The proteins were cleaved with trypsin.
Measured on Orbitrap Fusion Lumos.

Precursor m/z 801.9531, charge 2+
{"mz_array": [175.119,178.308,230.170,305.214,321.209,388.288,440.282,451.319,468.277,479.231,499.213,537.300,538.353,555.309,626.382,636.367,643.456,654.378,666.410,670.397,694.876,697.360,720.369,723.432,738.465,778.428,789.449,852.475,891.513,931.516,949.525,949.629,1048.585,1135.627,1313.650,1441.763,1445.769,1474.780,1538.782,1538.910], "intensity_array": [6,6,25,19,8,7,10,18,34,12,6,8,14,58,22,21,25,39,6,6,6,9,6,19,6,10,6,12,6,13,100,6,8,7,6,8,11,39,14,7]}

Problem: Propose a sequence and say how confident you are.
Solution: [TMTpro]-YSVPEGQSK[TMTpro]
Match probability: 99%

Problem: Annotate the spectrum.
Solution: 305.214: cleaved tag, 440.282: a1, 451.319: y1, 468.277: b1, 499.213: internal PEGQS, 537.300: b2-H2O, 538.353: y2, 555.309: b2, 626.382: a3, 636.367: b3-H2O, 654.378: b3, 666.410: y3, 723.432: y4, 852.475: y5, 931.516: y6-H2O, 949.525: y6, 1048.585: y7, 1135.627: y8

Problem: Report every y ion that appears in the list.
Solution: y1, y2, y3, y4, y5, y6, y7 and y8.

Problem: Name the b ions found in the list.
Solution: b1, b2 and b3.